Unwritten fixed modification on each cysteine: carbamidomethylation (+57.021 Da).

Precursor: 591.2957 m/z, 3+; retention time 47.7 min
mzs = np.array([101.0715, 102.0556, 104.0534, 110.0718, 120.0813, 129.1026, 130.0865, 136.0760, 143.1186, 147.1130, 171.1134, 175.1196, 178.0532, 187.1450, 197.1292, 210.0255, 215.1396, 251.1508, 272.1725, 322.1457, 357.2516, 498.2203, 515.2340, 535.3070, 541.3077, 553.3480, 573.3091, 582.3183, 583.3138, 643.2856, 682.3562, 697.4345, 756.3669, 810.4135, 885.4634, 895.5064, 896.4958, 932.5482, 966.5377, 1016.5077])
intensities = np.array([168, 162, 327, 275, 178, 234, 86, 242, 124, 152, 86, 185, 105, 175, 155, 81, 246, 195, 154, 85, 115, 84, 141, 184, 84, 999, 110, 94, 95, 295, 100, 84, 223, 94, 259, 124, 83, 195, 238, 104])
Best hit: H[+15.9949]FDVQLMGGMVLHSGK - 0.35
Fragment ions: 101.0715 = immonium Q, 104.0534 = immonium M, 110.0718 = immonium H, 120.0813 = immonium F, 129.1026 = y1-H2O, 130.0865 = y1-NH3, 147.1130 = y1, 322.1457 = b5++, 541.3077 = y5, 643.2856 = b5, 756.3669 = b6, 885.4634 = y9, 1016.5077 = y10

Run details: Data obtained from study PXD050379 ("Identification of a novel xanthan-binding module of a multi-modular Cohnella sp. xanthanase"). The sample under study is from Cohnella sp. Conditions of this sample: strain: 56 VKM B-36720; genome: JAZDQE000000000; material: culture supernatant (secretome); extract: in-gel tryptic digest. Proteins were subjected to digestion with trypsin. Peptides were fragmented with HCD and the spectra were recorded on Q Exactive HF.